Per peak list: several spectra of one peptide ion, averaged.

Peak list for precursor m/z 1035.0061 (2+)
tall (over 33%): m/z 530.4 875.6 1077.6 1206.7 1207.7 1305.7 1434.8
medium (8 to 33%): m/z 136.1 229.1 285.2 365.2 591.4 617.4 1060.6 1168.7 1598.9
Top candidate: EVTAAYEVEAMPTFHFVK
Confidence: fairly high
Formula: C96H141N21O28S
Fragment assignments: [(875.6, "y7"), (1206.7, "y10"), (1305.7, "y11"), (1207.7, "y10 iso1"), (1077.6, "y9"), (530.4, "y4"), (1434.8, "y12"), (136.1, "imm(Y)"), (229.1, "b2"), (617.4, "b6-H2O"), (1060.6, "y9-NH3")]

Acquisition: The sample was obtained from Zea mays. Peptide fragmentation: HCD. Fragment tolerance: 0.5 m/z.